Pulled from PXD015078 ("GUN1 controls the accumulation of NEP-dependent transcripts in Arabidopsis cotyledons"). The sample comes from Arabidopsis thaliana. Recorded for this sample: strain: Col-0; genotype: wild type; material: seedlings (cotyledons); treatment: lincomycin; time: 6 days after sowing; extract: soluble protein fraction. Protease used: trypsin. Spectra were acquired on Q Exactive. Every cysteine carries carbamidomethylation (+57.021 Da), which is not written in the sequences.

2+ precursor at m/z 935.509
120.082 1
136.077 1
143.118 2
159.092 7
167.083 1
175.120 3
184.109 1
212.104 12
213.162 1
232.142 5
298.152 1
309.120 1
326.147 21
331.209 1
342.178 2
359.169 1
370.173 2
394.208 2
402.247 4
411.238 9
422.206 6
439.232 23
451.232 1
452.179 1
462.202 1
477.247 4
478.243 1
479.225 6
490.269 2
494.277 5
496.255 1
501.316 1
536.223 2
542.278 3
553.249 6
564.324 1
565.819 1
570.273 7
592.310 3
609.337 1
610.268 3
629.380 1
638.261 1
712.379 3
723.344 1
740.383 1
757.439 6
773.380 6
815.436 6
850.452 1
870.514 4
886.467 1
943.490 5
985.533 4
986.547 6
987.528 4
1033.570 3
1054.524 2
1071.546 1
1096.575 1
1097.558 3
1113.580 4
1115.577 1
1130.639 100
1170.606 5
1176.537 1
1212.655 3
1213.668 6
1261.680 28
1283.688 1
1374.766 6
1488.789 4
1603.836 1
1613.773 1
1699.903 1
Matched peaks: 136.08 Imm-Y | 143.12 a2 | 175.12 y1 | 184.11 internal PN-CO | 212.10 internal PN | 232.14 y2 | 326.15 internal PNN | 331.21 y3 | 342.18 internal NNL | 402.25 y4 | 439.23 internal IPNN | 478.24 b5-H2O | 479.23 b5-NH3 | 496.26 b5 | 501.32 y5 | 565.82 y10^2+ | 570.27 internal PNNLM | 592.31 b6-NH3 | 609.34 b6 | 629.38 y6 | 712.38 a7 | 723.34 b7-NH3 | 740.38 b7 | 757.44 y7 | 850.45 y15^2+ | 870.51 y8 | 1033.57 y9 | 1113.58 b10 | 1130.64 y10 | 1261.68 y11 | 1374.77 y12 | 1488.79 y13 | 1699.90 y15
Peptide: GIPNNLMPYIQQVAVGR, probability 99%
Backbone bonds with an ion: 14 of 16
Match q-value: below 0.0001
Observed mass: 1869.003 Da